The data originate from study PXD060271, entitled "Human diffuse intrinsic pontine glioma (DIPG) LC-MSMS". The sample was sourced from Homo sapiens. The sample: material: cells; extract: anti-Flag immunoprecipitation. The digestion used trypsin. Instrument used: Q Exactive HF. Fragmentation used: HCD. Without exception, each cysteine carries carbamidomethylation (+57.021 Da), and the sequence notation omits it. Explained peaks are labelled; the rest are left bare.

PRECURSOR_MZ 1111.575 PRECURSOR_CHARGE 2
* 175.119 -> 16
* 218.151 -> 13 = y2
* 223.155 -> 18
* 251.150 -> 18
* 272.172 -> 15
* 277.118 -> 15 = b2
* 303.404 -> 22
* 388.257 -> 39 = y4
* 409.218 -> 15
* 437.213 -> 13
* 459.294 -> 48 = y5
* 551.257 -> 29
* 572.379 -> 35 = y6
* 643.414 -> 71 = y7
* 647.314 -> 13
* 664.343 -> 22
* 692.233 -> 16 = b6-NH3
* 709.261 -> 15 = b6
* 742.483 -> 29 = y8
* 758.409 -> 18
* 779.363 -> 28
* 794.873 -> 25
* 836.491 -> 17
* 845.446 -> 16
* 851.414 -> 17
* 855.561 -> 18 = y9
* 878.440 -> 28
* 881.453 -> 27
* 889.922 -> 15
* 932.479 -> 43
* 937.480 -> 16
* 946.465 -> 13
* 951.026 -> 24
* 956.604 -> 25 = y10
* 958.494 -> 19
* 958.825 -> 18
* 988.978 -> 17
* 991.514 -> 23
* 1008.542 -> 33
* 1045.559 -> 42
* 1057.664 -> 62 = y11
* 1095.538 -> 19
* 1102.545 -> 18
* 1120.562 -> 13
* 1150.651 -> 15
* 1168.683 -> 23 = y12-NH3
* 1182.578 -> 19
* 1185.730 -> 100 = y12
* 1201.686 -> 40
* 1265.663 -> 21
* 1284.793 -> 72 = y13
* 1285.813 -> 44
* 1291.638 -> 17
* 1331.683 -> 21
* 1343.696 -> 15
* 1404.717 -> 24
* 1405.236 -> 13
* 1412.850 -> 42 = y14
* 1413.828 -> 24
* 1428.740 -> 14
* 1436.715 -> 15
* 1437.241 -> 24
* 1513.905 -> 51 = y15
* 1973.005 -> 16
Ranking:
#1 FENGNM(ox)TQVQTTLVALAGLAK | 99%
Modified residues: oxidation on M6 | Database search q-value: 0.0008 | From protein: Calponin-3 (CNN3, Q15417) | Residues: 110-130 | Termini: one end was not made by the enzyme | Order not fixed by the main ion series: F1-E2, N3-M6, G18-L19, A20-K21